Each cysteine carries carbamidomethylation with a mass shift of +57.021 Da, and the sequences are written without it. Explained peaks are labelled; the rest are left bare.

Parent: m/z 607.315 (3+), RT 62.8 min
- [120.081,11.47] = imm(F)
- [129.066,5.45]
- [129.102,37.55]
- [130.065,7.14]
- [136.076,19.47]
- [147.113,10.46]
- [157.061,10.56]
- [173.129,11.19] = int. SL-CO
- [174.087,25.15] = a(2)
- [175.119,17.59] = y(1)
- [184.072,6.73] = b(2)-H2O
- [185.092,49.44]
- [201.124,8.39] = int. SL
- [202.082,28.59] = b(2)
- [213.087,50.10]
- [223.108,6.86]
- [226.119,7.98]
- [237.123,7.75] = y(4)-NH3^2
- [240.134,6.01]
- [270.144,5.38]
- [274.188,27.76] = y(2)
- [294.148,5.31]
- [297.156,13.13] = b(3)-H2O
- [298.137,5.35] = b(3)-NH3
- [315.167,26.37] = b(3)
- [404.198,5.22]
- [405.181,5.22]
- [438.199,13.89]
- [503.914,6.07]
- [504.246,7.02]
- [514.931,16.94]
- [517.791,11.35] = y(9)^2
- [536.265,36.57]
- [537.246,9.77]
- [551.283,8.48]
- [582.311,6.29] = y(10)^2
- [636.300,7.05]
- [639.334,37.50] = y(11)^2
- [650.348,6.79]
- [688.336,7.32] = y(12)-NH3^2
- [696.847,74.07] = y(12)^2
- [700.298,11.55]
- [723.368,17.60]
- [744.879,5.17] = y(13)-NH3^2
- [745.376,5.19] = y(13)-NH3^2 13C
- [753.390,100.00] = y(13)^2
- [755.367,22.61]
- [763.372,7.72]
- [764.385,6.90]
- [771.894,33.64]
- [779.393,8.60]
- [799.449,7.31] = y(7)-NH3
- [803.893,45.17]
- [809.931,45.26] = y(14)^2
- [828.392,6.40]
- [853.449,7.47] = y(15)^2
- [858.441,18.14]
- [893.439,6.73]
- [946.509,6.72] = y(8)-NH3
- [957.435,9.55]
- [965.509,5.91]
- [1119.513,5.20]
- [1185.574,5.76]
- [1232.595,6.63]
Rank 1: NSLLDNEAFGLRSEVR
Assignment confidence: 99%
Runners-up: none
Molecular formula: C77H126N24O27
Matched intensity: 47%
Source protein: B30.2/SPRY domain-containing protein (si:ch211-14a17.10, A0A8P4GA14)
Residues: 93-108
Measured neutral mass: 1818.923 Da
Order not fixed by the main ion series: A8-E14

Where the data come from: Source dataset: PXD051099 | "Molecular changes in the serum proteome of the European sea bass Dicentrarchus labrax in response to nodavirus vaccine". Sample origin: Dicentrarchus labrax. Conditions of this sample: material: blood serum. For digestion, trypsin was used. MS instrument: Orbitrap Exploris 480.